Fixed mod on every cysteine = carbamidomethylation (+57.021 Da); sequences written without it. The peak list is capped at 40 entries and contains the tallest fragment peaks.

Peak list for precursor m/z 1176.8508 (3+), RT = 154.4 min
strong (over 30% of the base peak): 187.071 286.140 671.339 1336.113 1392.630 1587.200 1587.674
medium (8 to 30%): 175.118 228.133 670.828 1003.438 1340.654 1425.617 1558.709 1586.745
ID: DAVAGSNMNEGGSYGIHYSYDLGGGASFEAGYRR [60%]
Observed mass: 3527.531 Da
Fragment matches:
| m/z | ion |
|---|---|
| 175.118 | y1 |
| 187.071 | b2 |
| 228.133 | int(VAG) |
| 286.140 | b3 |
| 670.828 | y13++ |
| 1340.654 | y13 |

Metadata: The study covers Alteromonas macleodii and Ruegeria pomeroyi DSS-3. Recorded for this sample: strain: DSS-3; material: cells; medium: acetate. The peptides result from digestion with trypsin. Spectra from Orbitrap Fusion.